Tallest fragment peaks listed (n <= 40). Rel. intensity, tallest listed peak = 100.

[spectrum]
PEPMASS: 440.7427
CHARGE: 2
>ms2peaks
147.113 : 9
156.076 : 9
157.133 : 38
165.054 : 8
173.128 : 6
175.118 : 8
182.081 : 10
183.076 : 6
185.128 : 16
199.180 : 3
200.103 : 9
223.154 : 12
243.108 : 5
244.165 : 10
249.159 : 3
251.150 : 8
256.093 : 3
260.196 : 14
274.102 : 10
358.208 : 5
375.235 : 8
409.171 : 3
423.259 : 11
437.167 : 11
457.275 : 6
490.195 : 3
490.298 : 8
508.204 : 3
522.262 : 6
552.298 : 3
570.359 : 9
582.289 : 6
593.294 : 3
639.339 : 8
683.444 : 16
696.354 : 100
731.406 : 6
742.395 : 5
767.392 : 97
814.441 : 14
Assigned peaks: 147.113 (y1); 260.196 (y2); 423.259 (y3); 552.298 (y4); 639.339 (y5); 696.354 (y6); 767.392 (y7); 185.128 (b2); 157.133 (a2); 256.093 (GSE-H2O internal); 274.102 (GSE internal); 437.167 (GSEY internal)
Best candidate: LAGSEYLK - 0.99
Modifications: none
Monoisotopic mass: 879.4702 Da
Intensity explained: 62%
Protein's organism: Homo sapiens
Cleavage: one end was not made by the enzyme
Residues whose order the peaks leave open: none

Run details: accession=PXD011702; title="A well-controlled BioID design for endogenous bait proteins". The biological source of the sample is Homo sapiens. Sample details: strain: HCT116; material: cells; treatment: doxorubicin and biotin; dose: doxorubicin 1 µM; biotin 50 µM; time: 24 h; medium: McCoy's 5A with dialyzed FBS; extract: streptavidin enrichment of biotinylated proteins. Digestion of the proteins employed trypsin. Note that the instrument was Q Exactive. Fragment m/z values are singly charged equivalents where a charge could be assigned, and as recorded otherwise.